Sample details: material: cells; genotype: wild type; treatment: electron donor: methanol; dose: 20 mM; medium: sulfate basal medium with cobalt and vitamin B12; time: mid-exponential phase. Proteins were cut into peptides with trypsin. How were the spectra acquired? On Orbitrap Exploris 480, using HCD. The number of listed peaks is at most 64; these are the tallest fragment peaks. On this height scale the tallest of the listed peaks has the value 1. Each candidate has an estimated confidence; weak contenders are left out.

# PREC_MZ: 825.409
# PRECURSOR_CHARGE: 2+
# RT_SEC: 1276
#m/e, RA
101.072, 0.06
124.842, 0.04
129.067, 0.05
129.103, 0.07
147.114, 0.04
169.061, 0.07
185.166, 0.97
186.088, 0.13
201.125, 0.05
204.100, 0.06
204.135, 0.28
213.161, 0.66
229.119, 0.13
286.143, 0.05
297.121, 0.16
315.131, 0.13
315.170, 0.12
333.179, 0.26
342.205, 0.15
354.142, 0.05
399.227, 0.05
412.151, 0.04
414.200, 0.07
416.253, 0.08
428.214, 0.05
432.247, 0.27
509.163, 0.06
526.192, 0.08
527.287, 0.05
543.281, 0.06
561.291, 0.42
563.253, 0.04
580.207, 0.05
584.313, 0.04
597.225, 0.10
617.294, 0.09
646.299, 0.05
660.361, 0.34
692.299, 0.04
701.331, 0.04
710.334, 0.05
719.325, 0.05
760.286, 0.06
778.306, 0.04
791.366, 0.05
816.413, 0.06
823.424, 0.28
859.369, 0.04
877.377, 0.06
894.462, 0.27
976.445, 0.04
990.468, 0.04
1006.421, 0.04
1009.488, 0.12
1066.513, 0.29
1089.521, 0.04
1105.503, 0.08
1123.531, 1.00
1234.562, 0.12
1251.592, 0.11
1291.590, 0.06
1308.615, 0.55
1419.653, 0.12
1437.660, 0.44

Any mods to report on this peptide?
Modifications to report: none.

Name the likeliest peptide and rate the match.
IVEGQGGDAYVEVEGK (99%)

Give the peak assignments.
Imm-Q: 101.072
y1-H2O: 129.103
y1: 147.114
a2: 185.166
internal-GQ: 186.088
internal-VE-CO: 201.125
y2: 204.135
b2: 213.161
internal-VE: 229.119
internal-VEG: 286.143
internal-EGQ-H2O: 297.121
internal-EGQ: 315.131
y3-H2O: 315.170
y3: 333.179
b3: 342.205
b4: 399.227
internal-VEGQ: 414.200
y4: 432.247
b5: 527.287
y5-H2O: 543.281
y5: 561.291
b6: 584.313
y12-H2O(2+): 617.294
y13-NH3(2+): 646.299
y6: 660.361
y14-H2O(2+): 710.334
y14(2+): 719.325
y7: 823.424
y8: 894.462
y9: 1009.488
y10: 1066.513
b11: 1089.521
y11: 1123.531
y12-NH3: 1234.562
y12: 1251.592
y13-NH3: 1291.590
y13: 1308.615
y14-H2O: 1419.653
y14: 1437.660

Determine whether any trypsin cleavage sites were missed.
Missed sites: 0.

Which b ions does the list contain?
b2, b3, b4, b5, b6 and b11.

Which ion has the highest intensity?
Peak m/z 1123.531 -> y11: the last 11 residues (GGDAYVEVEGK), charge 1+.